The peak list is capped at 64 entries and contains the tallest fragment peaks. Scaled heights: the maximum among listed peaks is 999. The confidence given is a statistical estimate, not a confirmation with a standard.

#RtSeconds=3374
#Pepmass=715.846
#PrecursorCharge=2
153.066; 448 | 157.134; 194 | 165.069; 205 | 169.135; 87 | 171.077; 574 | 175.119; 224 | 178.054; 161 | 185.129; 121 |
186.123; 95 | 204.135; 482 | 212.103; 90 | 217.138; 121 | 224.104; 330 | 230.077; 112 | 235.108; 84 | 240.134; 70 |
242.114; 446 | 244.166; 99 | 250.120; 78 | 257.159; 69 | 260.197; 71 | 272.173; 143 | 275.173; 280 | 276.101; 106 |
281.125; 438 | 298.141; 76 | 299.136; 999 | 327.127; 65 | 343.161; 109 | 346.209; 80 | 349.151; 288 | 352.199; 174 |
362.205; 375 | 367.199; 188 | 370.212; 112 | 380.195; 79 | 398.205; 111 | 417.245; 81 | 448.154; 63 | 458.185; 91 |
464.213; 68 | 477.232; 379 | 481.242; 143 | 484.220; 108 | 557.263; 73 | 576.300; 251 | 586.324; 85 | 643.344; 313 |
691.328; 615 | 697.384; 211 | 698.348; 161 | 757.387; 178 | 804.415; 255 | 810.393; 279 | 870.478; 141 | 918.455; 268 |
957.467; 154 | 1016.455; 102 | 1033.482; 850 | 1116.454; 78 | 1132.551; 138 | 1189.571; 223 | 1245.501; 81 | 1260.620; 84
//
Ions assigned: y2 = 204.135 | y3 = 275.173 | y4 = 362.205 | y5 = 477.232 | y6 = 576.300 | y7 = 691.328 | y8 = 804.415 | y9 = 918.455 | y10 = 1033.482 | y11 = 1132.551 | y12 = 1189.571 | y13 = 1260.620 | b2 = 171.077 | b3 = 242.114 | b4 = 299.136 | b5 = 398.205 | y2-H2O = 186.123 | y3-H2O = 257.159 | y10-NH3 = 1016.455 | b2-H2O = 153.066 | b3-H2O = 224.104 | b4-H2O = 281.125 | b5-H2O = 380.195 | a5 = 370.212 | int DN = 230.077 | int DNI = 343.161
First choice: (+42.01)-AGAGVDNIDVDSAGK (medium)
Neutral mass: 1429.677 Da

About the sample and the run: The sample originates from Bombyx mori. Sample details: material: whole animal; time: pupa, day 3 post-pupation; stage: pupa. Enzyme used for proteolysis: trypsin. Instrument: Orbitrap Exploris 480, HCD.